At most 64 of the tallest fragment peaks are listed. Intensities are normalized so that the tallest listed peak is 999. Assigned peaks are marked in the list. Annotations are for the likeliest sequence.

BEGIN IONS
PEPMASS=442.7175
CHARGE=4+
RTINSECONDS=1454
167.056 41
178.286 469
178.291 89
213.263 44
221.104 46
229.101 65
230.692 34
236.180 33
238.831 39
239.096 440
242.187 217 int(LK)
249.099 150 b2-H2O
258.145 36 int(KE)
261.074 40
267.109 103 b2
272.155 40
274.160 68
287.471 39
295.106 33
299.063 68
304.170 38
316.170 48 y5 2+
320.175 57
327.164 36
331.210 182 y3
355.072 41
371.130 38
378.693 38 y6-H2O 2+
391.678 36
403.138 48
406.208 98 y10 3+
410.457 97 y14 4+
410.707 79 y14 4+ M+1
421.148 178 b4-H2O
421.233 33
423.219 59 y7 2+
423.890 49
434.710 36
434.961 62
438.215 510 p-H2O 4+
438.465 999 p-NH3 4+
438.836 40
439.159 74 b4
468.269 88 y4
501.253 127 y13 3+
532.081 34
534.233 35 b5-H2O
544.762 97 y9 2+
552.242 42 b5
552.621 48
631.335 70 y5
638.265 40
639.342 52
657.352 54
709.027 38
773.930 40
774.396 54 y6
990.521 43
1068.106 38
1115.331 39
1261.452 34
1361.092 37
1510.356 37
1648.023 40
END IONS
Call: EHGDLKENAE[+14.0157]YHAAR[+14.0157]
Chance of being right: 0.90
PTMs: methylation on E10 and methylation on R15
Theoretical neutral mass: 1766.8336 Da
Intensity explained: 56%
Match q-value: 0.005
Protein: Transcription elongation factor GreA (greA, P0A6W7)
Taxon: Escherichia coli

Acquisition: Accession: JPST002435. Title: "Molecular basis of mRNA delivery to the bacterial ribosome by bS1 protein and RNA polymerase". Derived from Escherichia coli. Conditions of this sample: fraction: peptide SEC fraction 10. The protease used was trypsin. Spectra from Orbitrap Fusion Lumos, fragmentation method HCD.